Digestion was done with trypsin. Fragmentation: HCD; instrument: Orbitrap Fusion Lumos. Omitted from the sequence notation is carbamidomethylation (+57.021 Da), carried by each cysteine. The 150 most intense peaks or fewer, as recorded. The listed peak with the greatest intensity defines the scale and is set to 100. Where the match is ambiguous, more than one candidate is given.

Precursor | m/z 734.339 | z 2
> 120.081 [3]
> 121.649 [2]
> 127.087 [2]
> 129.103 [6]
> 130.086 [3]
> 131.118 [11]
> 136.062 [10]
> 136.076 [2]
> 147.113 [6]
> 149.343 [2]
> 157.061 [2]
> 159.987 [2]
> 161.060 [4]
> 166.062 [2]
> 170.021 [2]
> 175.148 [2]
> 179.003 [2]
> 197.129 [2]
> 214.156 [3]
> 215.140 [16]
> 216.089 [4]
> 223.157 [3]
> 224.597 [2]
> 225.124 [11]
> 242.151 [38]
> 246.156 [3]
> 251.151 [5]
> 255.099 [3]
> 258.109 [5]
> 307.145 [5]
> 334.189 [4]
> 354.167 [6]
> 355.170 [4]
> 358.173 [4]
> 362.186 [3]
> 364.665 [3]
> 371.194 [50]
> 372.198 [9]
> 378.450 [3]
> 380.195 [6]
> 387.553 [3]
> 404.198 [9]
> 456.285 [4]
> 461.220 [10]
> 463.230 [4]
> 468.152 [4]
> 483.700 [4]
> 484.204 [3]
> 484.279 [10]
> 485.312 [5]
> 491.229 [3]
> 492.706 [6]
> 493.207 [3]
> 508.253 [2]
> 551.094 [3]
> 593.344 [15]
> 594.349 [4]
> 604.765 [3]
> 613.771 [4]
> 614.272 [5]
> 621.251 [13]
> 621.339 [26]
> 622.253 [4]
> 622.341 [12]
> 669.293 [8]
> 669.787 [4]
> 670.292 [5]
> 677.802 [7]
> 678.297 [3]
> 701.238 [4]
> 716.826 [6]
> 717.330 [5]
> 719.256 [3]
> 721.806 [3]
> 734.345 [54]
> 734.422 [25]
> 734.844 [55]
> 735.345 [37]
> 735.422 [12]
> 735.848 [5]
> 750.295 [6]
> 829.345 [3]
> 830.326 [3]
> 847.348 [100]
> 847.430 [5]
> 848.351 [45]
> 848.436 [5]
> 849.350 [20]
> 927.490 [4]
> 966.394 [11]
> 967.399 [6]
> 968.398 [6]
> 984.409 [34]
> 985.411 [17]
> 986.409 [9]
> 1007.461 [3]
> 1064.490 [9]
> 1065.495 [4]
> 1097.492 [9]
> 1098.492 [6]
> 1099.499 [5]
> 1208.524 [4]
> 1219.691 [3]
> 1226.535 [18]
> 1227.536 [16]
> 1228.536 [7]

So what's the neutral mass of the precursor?
Computed: 1466.663 Da. Method: (m/z − 1.00728) × 2.

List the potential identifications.
#1 LQEIHPECGPCK, probability 99%

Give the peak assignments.
847.35 is y(7), 734.84 is prec^2+ isotope, 734.35 is prec^2+, 371.19 is b(3), 848.35 is y(7) isotope, 242.15 is b(2), 735.35 is prec^2+ 2nd isotope, 984.41 is y(8), 621.34 is b(5), 849.35 is y(7) 2nd isotope, 1226.54 is y(10), 985.41 is y(8) isotope, 1227.54 is y(10) isotope, 593.34 is a(5), 621.25 is y(5), 622.34 is b(5) isotope, 966.39 is y(8)-18, 225.12 is b(2)-17, 461.22 is y(4), 484.28 is b(4), 986.41 is y(8) 2nd isotope, 372.20 is b(3) isotope, 1064.49 is b(9), 1097.49 is y(9), 404.20 is y(3), 669.29 is y(11)-17^2+, 1228.54 is y(10) 2nd isotope, 677.80 is y(11)^2+, 492.71 is y(8)^2+, 380.20 is int EIH, 1098.49 is y(9) isotope, 750.30 is y(6), 967.40 is y(8)-18 isotope, 968.40 is y(8)-18 2nd isotope, 147.11 is y(1), 129.10 is y(1)-18, 354.17 is b(3)-17, 251.15 is int IH, 258.11 is int QE, 307.15 is y(2), 847.43 is b(7), 1099.50 is y(9) 2nd isotope, 735.85 is prec^2+ 3rd isotope, 614.27 is y(10)^2+ isotope, 848.44 is b(7) isotope, 613.77 is y(10)^2+, 594.35 is a(5) isotope, 622.25 is y(5) isotope, 1208.52 is y(10)-18, 456.29 is a(4), 1065.50 is b(9) isotope, 483.70 is y(8)-18^2+, 701.24 is int PECGPC, 1007.46 is b(8), 214.16 is a(2), 484.20 is y(8)-18^2+ isotope, 223.16 is int IH-28, 493.21 is y(8)^2+ isotope, 362.19 is int EIH-18, 604.77 is y(10)-18^2+, 830.33 is y(7)-17, 130.09 is y(1)-17, 508.25 is int QEIH

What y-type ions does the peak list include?
y1, y2, y3, y4, y5, y6, y7, y8, y9, y10 and y11.

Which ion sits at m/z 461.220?
m/z 461.220 is labelled y(4), which refers to the last 4 residues (GPCK), charge 1+.